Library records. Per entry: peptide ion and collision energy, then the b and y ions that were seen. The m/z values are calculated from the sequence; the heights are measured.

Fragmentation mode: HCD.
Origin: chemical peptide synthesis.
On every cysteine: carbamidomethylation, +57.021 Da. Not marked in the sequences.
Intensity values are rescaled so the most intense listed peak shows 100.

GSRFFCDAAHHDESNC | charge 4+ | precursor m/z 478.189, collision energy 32
[
	179.048  100 = y1
	701.291  99 = b12++
	870.356  91 = b7
	595.299  73 = b5
	467.863  42 = b12+++
	765.813  41 = b13++
	1149.489  38 = b10
	435.682  37 = b7++
	510.877  37 = b13+++
	539.888  35 = b14+++
	1012.431  33 = b9
	809.329  31 = b14++
	643.778  31 = b11++
	941.393  19 = b8
	301.162  18 = b3
	298.153  18 = b5++
	448.230  16 = b4
	755.329  14 = b6
	471.200  13 = b8++
	575.248  10 = b10++
]

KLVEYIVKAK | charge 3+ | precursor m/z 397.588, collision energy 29
[
	445.313  100 = y4
	346.245  41 = y3
	633.361  35 = b5
	218.150  34 = y2
	558.397  25 = y5
	470.297  22 = b4
	850.503  16 = y7
	721.461  15 = y6
	531.832  11 = y9++
	223.160  10 = y4++
	341.255  10 = b3
	147.113  10 = y1
	475.289  10 = y8++
	746.445  6 = b6
	279.702  6 = y5++
	361.234  6 = y6++
	242.186  3 = b2
	425.755  3 = y7++
	949.572  2 = y8
	845.513  1 = b7
	522.826  1 = b9++
	235.652  1 = b4++
	173.626  1 = y3++
	317.184  1 = b5++
]

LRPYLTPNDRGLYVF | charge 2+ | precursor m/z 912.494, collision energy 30
[
	270.192  100 = b2
	1554.795  73 = y13
	754.425  70 = y6
	829.954  33 = b14++
	1080.547  33 = y9
	1070.563  30 = b9
	613.836  25 = b10++
	643.393  23 = b5
	744.440  21 = b6
	1181.595  18 = y10
	780.420  16 = b13++
	855.952  13 = y14++
	530.309  11 = b4
]

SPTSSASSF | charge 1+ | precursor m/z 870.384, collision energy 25
[
	531.241  100 = b6
	618.273  75 = b7
	705.305  37 = b8
	373.172  35 = b4
	460.204  34 = b5
	585.251  26 = y6
	783.352  16 = y8
	498.219  14 = y5
	286.140  13 = b3
	686.299  12 = y7
	185.092  11 = b2
	340.150  7 = y3
]

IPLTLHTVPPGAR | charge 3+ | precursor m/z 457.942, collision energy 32
[
	497.283  100 = y5
	249.145  35 = y5++
	400.230  27 = y4
	697.399  26 = y7
	629.867  23 = y12++
	834.458  16 = y8
	596.352  15 = y6
	211.144  12 = b2
	417.733  11 = y8++
	581.341  9 = y11++
	175.119  9 = y1
	524.799  6 = y10++
	425.276  5 = b4
	947.542  5 = y9
	338.213  3 = b6++
	388.737  3 = b7++
	1048.590  3 = y10
	474.275  3 = y9++
	200.619  3 = y4++
	303.178  3 = y3
	776.466  2 = b7
	675.419  1 = b6
	538.360  1 = b5
	246.156  1 = y2
	1161.674  1 = y11
	875.535  1 = b8
]

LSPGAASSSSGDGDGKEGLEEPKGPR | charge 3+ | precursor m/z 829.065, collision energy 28
[
	1143.036  100 = y24++
	994.961  71 = y20++
	1030.480  46 = y21++
	951.445  41 = y19++
	201.123  39 = b2
	1094.509  38 = y23++
	734.873  38 = y14++
	648.849  35 = y12++
	554.341  30 = y5
	907.929  24 = y18++
	864.413  23 = y17++
	820.897  20 = y16++
	1065.999  16 = y22++
	812.426  16 = y7
	982.532  15 = y9
	683.383  12 = y6
	1111.574  12 = y10
	426.235  9 = b5
	329.193  8 = y3
	1296.691  8 = y12
	556.291  7 = y10++
	491.769  5 = y9++
	497.272  5 = b6
	355.198  4 = b4
	792.387  4 = y15++
	1468.739  3 = y14
	272.172  3 = y2
	925.510  3 = y8
	175.119  2 = y1
	457.288  1 = y4
	706.362  1 = y13++
	620.338  1 = y11++
	277.674  1 = y5++
]

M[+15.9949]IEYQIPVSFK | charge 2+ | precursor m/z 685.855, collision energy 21
[
	577.334  100 = y5
	1110.583  67 = y9
	261.127  56 = b2
	390.169  53 = b3
	981.540  52 = y8
	794.375  52 = b6
	690.419  30 = y6
	818.477  27 = y7
	681.291  25 = b5
	381.213  18 = y3
	553.233  16 = b4
	294.181  8 = y2
	990.496  6 = b8
	147.113  6 = y1
	1223.667  4 = y10
	1077.529  3 = b9
	480.282  2 = y4
	555.795  2 = y9++
	891.428  2 = b7
	491.274  1 = y8++
]

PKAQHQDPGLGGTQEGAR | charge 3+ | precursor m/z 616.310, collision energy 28
[
	775.369  100 = y8
	521.767  93 = y11++
	536.780  70 = b10++
	403.201  54 = b7++
	805.395  53 = b7
	1042.528  34 = y11
	480.238  32 = b9++
	718.348  25 = y7
	811.388  22 = y16++
	565.291  21 = b11++
	560.279  13 = y5
	711.840  12 = y14++
	888.453  12 = y9
	945.475  11 = y10
	226.155  10 = b2
	432.220  10 = y4
	959.469  9 = b9
	303.178  9 = y3
	562.310  9 = b5
	593.802  9 = b12++
	345.688  9 = b6++
	661.326  8 = y6
	875.435  8 = y17++
	644.326  7 = b13++
	451.728  7 = b8++
	708.355  7 = b14++
	690.368  6 = b6
	1072.553  6 = b10
	1157.555  5 = y12
	444.730  4 = y9++
	425.251  4 = b4
	579.281  3 = y12++
	772.876  3 = b15++
	175.119  3 = y1
	331.167  3 = y6++
	297.192  2 = b3
	643.310  2 = y13++
	1129.575  2 = b11
	388.188  2 = y8++
	359.678  2 = y7++
	280.643  1 = y5++
	801.387  1 = b16++
	1285.613  1 = y13
	836.906  1 = b17++
	1186.596  1 = b12
	281.658  1 = b5++
	246.156  1 = y2
]

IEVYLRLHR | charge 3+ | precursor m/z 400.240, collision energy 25
[
	543.314  100 = y8++
	478.793  87 = y7++
	429.259  12 = y6++
	243.134  10 = b2
	175.119  7 = y1
	347.727  1 = y5++
	425.262  1 = y3
	312.178  1 = y2
	291.185  1 = y4++
	342.202  1 = b3
	387.729  1 = b6++
]